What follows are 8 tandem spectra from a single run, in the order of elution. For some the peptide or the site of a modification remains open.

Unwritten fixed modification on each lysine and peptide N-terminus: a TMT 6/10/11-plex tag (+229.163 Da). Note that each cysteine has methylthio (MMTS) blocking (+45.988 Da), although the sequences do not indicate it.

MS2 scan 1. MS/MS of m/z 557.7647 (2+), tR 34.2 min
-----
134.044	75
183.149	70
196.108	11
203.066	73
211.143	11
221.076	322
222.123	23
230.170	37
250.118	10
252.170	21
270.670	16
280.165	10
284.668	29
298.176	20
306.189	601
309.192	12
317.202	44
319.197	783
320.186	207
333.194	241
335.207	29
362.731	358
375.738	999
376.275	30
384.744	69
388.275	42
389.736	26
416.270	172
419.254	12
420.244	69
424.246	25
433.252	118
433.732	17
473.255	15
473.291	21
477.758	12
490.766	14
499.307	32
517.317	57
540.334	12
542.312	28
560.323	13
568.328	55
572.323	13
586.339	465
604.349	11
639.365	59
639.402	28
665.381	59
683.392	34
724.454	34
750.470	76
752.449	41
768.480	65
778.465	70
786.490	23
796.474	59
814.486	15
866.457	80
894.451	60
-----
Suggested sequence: SVTS(ph)PISD - 98%
Elemental formula: C41[13C]4H77N9[15N]O20P
Theoretical neutral mass: 1113.5158 Da
Precursor error: -0.8 ppm
Backbone bonds with an ion: 5 of 7
Organism: Mus musculus
Specificity: one end was not made by the enzyme
Labelled peaks:
* 134.04 = y1 +D
* 221.08 = y2 +S
* 317.20 = b1 +S
* 416.27 = b2 +V
* 517.32 = b3 +T
* 894.45 = b6 +S(ph)PI
* 203.07 = y2-18
* 499.31 = b3-18
* 586.34 = b4-98
* 683.39 = b5-98
* 796.47 = b6-98
* 388.28 = a2
* 866.46 = a6
* 280.17 = internal PIS-18
* 298.18 = internal PIS
* 230.17 = whole tag

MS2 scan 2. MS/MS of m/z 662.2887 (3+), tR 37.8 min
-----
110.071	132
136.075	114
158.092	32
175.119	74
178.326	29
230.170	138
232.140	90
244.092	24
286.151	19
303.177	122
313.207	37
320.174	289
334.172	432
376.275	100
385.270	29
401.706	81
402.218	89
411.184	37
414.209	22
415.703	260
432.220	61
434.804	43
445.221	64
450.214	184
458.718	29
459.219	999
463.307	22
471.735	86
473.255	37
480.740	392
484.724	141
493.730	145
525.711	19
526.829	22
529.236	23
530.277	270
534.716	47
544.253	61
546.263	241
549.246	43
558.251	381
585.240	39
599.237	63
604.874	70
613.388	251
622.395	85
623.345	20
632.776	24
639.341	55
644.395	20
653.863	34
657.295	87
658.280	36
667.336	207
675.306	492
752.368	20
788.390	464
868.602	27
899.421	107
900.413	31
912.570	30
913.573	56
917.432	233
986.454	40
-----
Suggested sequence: GDAGHYSCEIENEAGR via the M+2 peak - 99%
Elemental formula: C77[13C]4H124N23[15N]O30S2
Theoretical neutral mass: 1981.8461 Da
Backbone bonds with an ion: 13 of 15
Organism: Mus musculus
Labelled peaks:
* 175.12 = y1 +R
* 232.14 = y2 +G
* 303.18 = y3 +A
* 432.22 = y4 +E
* 546.26 = y5 +N
* 675.31 = y6 +E
* 788.39 = y7 +I
* 402.22 = b2 +GD
* 473.26 = b3 +A
* 530.28 = b4 +G
* 667.34 = b5 +H
* 334.17 = b5^2
* 415.70 = b6^2 +Y
* 917.43 = b7 +S
* 459.22 = b7^2
* 158.09 = y1-17
* 286.15 = y3-17
* 414.21 = y4-18
* 529.24 = y5-17
* 657.30 = y6-18
* 658.28 = y6-17
* 900.41 = y8-17
* 899.42 = b7-18
* 450.21 = b7-18^2
* 639.34 = a5
* 244.09 = internal EN
* 110.07 = imm(H)
* 136.08 = imm(Y)
* 230.17 = whole tag

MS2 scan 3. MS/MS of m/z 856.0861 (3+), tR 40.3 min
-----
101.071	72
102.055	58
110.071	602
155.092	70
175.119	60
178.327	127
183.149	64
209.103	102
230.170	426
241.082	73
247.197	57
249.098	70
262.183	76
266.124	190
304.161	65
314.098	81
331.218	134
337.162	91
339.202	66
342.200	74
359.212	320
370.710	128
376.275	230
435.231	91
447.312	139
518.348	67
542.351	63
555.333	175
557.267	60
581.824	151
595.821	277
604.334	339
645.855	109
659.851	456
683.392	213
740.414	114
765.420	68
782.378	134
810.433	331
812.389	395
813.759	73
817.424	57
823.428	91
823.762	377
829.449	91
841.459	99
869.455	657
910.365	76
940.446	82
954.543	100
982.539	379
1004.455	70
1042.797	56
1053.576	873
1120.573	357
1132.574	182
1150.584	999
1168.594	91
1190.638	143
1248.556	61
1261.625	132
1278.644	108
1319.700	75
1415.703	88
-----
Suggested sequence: EPVQGEIAHQPLQPTGPSS(ph)RE - 55% or EPVQGEIAHQPLQPTGPS(ph)SRE - 35% or EPVQGEIAHQPLQPT(ph)GPSSRE - 5%
Organism: Mus musculus
Labelled peaks, assuming the first:
* 304.16 = y2 +RE
* 910.37 = y8
* 1248.56 = y11 +PLQ
* 359.21 = b1 +E
* 555.33 = b3 +PV
* 683.39 = b4 +Q
* 740.41 = b5 +G
* 869.46 = b6 +E
* 982.54 = b7 +I
* 1053.58 = b8 +A
* 1190.64 = b9 +H
* 595.82 = b9^2
* 659.85 = b10^2 +Q
* 557.27 = y5-98
* 812.39 = y8-98
* 940.45 = y9-98
* 1150.58 = y11-98
* 1278.64 = y12-98
* 1415.70 = y13-98
* 331.22 = a1
* 841.46 = a6
* 954.54 = a7
* 823.43 = p-98^3
* 209.10 = internal AH
* 266.12 = internal HQ
* 337.16 = internal AHQ
* 339.20 = internal QPL
* 101.07 = imm(Q)
* 102.06 = imm(E)
* 110.07 = imm(H)
* 230.17 = whole tag

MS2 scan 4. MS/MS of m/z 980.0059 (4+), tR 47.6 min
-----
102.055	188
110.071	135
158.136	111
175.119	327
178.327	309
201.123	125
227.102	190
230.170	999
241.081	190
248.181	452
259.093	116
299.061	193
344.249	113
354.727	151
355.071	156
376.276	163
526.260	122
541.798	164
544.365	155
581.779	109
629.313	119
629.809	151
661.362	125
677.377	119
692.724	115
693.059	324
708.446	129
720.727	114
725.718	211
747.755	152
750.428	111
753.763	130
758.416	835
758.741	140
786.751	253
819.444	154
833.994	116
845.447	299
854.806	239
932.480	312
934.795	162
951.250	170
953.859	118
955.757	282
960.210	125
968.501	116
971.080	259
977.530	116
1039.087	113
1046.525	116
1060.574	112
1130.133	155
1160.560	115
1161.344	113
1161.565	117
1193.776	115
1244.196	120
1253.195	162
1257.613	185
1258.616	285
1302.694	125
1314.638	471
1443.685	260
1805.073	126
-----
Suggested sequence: RPRS(ph)PGSN(deam)SKVPEIEVTVEGPNNSSPQTSAVR via the M+1 peak - 55% or RPRS(ph)PGSNSKVPEIEVTVEGPNNSSPQTSAVR via the M+2 peak - 30%
Organism: Mus musculus
Labelled peaks, assuming the first:
* 175.12 = y1 +R
* 661.36 = y6
* 758.42 = y7 +P
* 845.45 = y8 +S
* 932.48 = y9 +S
* 1046.53 = y10 +N
* 1160.56 = y11 +N
* 1257.61 = y12 +P
* 629.31 = y12^2
* 1314.64 = y13 +G
* 1443.69 = y14 +E
* 581.78 = b8^2
* 708.45 = b4-98
* 354.73 = b4-98^2
* 544.37 = internal SKV
* 102.06 = imm(E)
* 230.17 = whole tag
* 629.81 = y12^2+i
* 1161.57 = y11+i
* 1258.62 = y12+i

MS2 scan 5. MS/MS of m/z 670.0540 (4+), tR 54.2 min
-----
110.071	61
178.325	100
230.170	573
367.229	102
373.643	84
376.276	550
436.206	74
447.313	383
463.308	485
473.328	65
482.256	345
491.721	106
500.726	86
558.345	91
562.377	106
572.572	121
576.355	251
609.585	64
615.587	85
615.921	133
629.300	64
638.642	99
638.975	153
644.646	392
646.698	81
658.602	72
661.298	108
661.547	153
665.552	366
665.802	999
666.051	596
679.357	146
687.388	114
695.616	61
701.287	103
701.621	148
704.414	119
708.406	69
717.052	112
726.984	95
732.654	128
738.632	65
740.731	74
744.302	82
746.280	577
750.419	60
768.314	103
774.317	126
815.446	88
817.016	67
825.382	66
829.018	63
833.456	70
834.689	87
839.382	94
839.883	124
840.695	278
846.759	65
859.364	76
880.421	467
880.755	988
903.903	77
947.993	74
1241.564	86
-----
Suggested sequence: unidentified

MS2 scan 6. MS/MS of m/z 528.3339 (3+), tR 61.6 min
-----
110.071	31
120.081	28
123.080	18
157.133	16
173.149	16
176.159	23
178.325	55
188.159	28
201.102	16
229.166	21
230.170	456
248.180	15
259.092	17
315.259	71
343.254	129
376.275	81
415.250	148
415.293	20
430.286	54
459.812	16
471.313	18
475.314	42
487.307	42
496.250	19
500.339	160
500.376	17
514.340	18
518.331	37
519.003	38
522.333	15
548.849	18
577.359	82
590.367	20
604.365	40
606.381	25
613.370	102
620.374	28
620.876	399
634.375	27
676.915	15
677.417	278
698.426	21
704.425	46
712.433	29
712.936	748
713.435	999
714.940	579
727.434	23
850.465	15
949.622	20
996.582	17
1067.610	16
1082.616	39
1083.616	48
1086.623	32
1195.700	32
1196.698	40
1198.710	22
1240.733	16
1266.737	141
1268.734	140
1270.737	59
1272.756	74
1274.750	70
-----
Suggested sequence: LSGFS(-h2o)FKK - 90%
Elemental formula: C68[13C]12H126N13[15N]3O16
Theoretical neutral mass: 1581.9851 Da
Precursor error: -3.3 ppm
Backbone bonds with an ion: 6 of 7
Organism: Mus musculus
Labelled peaks:
* 376.28 = y1 +K
* 949.62 = y4 +S(-h2o)FK
* 475.31 = y4^2
* 548.85 = y5^2 +F
* 577.36 = y6^2 +G
* 1240.73 = y7 +S
* 620.88 = y7^2
* 343.25 = b1 +L
* 430.29 = b2 +S
* 487.31 = b3 +G
* 634.38 = b4 +F
* 850.47 = b6 +S(-h2o)F
* 604.37 = b7^2 +K
* 315.26 = a1
* 606.38 = a4
* 522.33 = p-18^3
* 120.08 = imm(F)
* 230.17 = whole tag

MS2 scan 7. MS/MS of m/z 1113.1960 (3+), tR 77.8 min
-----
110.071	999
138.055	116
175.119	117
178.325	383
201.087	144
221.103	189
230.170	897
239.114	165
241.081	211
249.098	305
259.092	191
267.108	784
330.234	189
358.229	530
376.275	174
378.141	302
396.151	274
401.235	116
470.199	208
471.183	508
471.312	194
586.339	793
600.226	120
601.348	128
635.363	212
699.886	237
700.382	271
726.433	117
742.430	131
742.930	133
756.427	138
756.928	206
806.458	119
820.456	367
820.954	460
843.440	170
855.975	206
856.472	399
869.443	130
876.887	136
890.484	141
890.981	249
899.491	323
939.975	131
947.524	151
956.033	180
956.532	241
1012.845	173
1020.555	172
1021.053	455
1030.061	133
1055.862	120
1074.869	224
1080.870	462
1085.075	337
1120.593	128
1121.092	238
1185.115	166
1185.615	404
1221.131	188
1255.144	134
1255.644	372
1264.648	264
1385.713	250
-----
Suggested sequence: QIDQEKS(ph)ELQASLEEAEASLEHEEG - 99%
Elemental formula: C131[13C]8H224N33[15N]2O57P
Theoretical neutral mass: 3336.5652 Da
Precursor error: +0.3 ppm
Backbone bonds with an ion: 7 of 24
Organism: Mus musculus
Specificity: one end was not made by the enzyme
Labelled peaks:
* 471.18 = y4
* 600.23 = y5 +E
* 358.23 = b1 +Q
* 471.31 = b2 +I
* 586.34 = b3 +D
* 843.44 = b5 +QE
* 869.44 = b10^2
* 635.36 = b7-98^2
* 699.89 = b8-98^2
* 756.43 = b9-98^2
* 820.46 = b10-98^2
* 855.98 = b11-98^2
* 899.49 = b12-98^2
* 956.03 = b13-98^2
* 1020.56 = b14-98^2
* 1085.08 = b15-98^2
* 1120.59 = b16-98^2
* 1185.12 = b17-98^2
* 330.23 = a1
* 378.14 = internal EHE-18
* 396.15 = internal EHE
* 110.07 = imm(H)
* 230.17 = whole tag
* 700.38 = b8-98^2+i
* 756.93 = b9-98^2+i
* 820.95 = b10-98^2+i
* 856.47 = b11-98^2+i
* 956.53 = b13-98^2+i
* 1121.09 = b16-98^2+i
* 1185.62 = b17-98^2+i

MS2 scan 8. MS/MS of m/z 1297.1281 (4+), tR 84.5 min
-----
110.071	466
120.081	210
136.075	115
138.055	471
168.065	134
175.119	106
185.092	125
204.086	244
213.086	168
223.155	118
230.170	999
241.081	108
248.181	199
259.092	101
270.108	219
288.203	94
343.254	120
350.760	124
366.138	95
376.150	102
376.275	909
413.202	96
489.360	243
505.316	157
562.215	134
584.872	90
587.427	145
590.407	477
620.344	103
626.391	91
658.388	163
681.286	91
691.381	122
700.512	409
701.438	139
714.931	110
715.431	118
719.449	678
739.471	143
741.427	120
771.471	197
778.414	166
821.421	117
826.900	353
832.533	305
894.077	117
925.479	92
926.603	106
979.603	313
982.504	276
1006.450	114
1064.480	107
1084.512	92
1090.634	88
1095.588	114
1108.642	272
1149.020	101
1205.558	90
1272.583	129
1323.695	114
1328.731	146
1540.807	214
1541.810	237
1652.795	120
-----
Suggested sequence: LKPES(ph)MYETWEDDLDGIHIVAFAEEADPDGYEFLETLK via the M+2 peak - 65% or LKPESMYET(ph)WEDDLDGIHIVAFAEEADPDGYEFLETLK via the M+2 peak - 15% or LKPESMY(ph)ETWEDDLDGIHIVAFAEEADPDGYEFLETLK via the M+2 peak - 10%
Organism: Mus musculus
Labelled peaks, assuming the first:
* 376.28 = y1 +K
* 489.36 = y2 +L
* 590.41 = y3 +T
* 719.45 = y4 +E
* 832.53 = y5 +L
* 979.60 = y6 +F
* 1108.64 = y7 +E
* 1328.73 = y9 +GY
* 1540.81 = y11 +PD
* 343.25 = b1 +L
* 700.51 = b2 +K
* 350.76 = b2^2
* 926.60 = b4 +PE
* 701.44 = y4-18
* 1090.63 = y7-18
* 1272.58 = b17-17^2
* 185.09 = internal DP-28
* 213.09 = internal DP
* 241.08 = internal EE-18
* 259.09 = internal EE
* 270.11 = internal PDG
* 562.22 = internal PDGYE
* 110.07 = imm(H)
* 120.08 = imm(F)
* 136.08 = imm(Y)
* 230.17 = whole tag
* 1541.81 = y11+i

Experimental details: Derived from Mus musculus. Conditions of this sample: strain: C57BL/6J; material: quadriceps muscle; extract: TiO2 phosphopeptide enrichment (acetyl-lysine flow-through); sex: female; mixed groups: young, aged, aged + Corylin, pooled reference. The protease used was trypsin. Tandem mass spectra were obtained on Orbitrap Fusion Lumos.